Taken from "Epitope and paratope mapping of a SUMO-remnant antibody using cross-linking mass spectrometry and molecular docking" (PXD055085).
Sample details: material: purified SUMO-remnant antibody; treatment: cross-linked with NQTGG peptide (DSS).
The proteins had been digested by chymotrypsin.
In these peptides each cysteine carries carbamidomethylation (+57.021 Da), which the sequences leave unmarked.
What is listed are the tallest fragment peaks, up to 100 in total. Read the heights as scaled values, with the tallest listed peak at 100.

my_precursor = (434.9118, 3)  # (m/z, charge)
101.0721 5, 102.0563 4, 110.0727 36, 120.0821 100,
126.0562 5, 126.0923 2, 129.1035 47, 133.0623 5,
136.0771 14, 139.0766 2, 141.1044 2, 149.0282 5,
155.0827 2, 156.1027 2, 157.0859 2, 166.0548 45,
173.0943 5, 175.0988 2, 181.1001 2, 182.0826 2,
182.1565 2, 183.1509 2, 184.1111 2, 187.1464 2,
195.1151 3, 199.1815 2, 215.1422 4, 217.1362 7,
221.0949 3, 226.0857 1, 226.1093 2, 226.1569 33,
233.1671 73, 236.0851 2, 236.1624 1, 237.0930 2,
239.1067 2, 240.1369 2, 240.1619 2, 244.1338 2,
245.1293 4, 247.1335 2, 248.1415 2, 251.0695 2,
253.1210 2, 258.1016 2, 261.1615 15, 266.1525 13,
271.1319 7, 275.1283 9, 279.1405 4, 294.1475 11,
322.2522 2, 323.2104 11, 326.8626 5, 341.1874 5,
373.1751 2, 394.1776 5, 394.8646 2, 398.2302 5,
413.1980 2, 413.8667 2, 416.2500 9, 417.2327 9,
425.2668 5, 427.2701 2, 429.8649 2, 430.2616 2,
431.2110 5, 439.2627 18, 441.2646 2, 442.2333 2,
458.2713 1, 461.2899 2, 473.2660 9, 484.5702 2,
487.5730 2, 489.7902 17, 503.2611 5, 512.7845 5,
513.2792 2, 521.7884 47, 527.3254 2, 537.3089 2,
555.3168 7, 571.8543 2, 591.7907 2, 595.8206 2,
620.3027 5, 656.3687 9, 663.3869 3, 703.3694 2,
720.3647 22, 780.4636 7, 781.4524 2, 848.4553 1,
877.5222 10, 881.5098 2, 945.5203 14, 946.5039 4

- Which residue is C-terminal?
  M, that is, methionine.

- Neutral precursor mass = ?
  Multiplying (m/z − 1.00728) by 3 gives a neutral mass of 1301.714 Da.

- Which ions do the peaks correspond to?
  - 102.0563: y1-CH4SO
- 120.0821: Imm-F
- 166.0548: y1
- 195.1151: internal PP
- 215.1422: y2-CH4SO
- 217.1362: internal FP-CO
- 226.1569: internal PK
- 233.1671: a2
- 244.1338: internal KD
- 245.1293: internal FP
- 261.1615: b2
- 279.1405: y2
- 323.2104: internal PPK
- 341.1874: internal PKD
- 441.2646: y8-CH4SO^2
- 442.2333: internal PKDT
- 473.2660: y8^2
- 489.7902: y9-CH4SO^2
- 512.7845: y9-H2O^2
- 513.2792: y9-NH3^2
- 521.7884: y9^2
- 555.3168: internal PKDTL
- 656.3687: y6-CH4SO
- 663.3869: b6-NH3
- 720.3647: y6
- 848.4553: y7
- 945.5203: y8

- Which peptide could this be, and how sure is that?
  {"IFPPKPKDTLM(+15.99)": "99%"}

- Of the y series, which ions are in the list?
  y1, y2, y6, y7, y8 and y9.

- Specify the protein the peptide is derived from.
  Ig gamma chain C region (P01870, Oryctolagus cuniculus), residues 118 to 128 (other genes whose proteins hold it: 1).